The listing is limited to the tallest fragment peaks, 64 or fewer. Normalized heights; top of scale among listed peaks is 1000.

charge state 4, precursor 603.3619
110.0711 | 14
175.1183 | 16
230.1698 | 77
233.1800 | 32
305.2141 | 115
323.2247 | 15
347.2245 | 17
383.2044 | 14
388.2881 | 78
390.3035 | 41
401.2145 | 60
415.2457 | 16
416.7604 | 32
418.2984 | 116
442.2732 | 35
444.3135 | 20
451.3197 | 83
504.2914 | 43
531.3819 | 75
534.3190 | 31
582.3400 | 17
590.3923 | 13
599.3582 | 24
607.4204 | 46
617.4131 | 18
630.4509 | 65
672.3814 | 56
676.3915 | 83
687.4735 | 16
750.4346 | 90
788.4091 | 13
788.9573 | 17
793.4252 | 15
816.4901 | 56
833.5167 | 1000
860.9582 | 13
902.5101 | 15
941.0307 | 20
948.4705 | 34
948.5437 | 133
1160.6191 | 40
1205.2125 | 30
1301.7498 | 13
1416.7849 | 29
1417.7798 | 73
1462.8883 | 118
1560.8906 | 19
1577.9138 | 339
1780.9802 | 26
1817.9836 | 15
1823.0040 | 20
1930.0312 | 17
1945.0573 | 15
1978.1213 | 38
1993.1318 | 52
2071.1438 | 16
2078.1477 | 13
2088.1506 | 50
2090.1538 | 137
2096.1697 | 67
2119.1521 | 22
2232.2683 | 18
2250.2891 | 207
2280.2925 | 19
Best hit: [TMTpro]-ILVGNK[TMTpro]NDDPERK[TMTpro], very strong
Precursor mass error: +1.0 ppm | Bond coverage: 9 of 12 | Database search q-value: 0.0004 | Protein match: Ras-related protein Rab-35 (Rab35, Q6PHN9) | Protein positions: 116-128 | Organism: Mus musculus | Order taken from the database: N5-K6, N7-D8, P10-E11
Assignments:
110.0711 | 14 <none>
175.1183 | 16 <none>
230.1698 | 77 <none>
233.1800 | 32 <none>
305.2141 | 115 <tag ion>
323.2247 | 15 <none>
347.2245 | 17 <none>
383.2044 | 14 <PER internal>
388.2881 | 78 <none>
390.3035 | 41 <a1>
401.2145 | 60 <none>
415.2457 | 16 <none>
416.7604 | 32 <none>
418.2984 | 116 <b1>
442.2732 | 35 <none>
444.3135 | 20 <none>
451.3197 | 83 <y1>
504.2914 | 43 <none>
531.3819 | 75 <b2>
534.3190 | 31 <none>
582.3400 | 17 <none>
590.3923 | 13 <y2-NH3>
599.3582 | 24 <none>
607.4204 | 46 <y2>
617.4131 | 18 <b6++>
630.4509 | 65 <b3>
672.3814 | 56 <none>
676.3915 | 83 <none>
687.4735 | 16 <b4>
750.4346 | 90 <none>
788.4091 | 13 <none>
788.9573 | 17 <none>
793.4252 | 15 <none>
816.4901 | 56 <y4-NH3>
833.5167 | 1000 <y4>
860.9582 | 13 <none>
902.5101 | 15 <b11++>
941.0307 | 20 <none>
948.4705 | 34 <none>
948.5437 | 133 <y5>
1160.6191 | 40 <none>
1205.2125 | 30 <none>
1301.7498 | 13 <none>
1416.7849 | 29 <none>
1417.7798 | 73 <none>
1462.8883 | 118 <b8>
1560.8906 | 19 <b9-NH3>
1577.9138 | 339 <b9>
1780.9802 | 26 <y10>
1817.9836 | 15 <none>
1823.0040 | 20 <none>
1930.0312 | 17 <none>
1945.0573 | 15 <none>
1978.1213 | 38 <none>
1993.1318 | 52 <y12>
2071.1438 | 16 <none>
2078.1477 | 13 <none>
2088.1506 | 50 <none>
2090.1538 | 137 <none>
2096.1697 | 67 <none>
2119.1521 | 22 <none>
2232.2683 | 18 <none>
2250.2891 | 207 <none>
2280.2925 | 19 <none>

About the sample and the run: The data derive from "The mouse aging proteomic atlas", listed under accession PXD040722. The material is from Mus musculus. Sample conditions: strain: C57BL/6J; genotype: wild type; mixed in run: ages 6, 15, 24 and 30 months. The proteins underwent trypsin digestion. Instrument of acquisition: Orbitrap Fusion Lumos.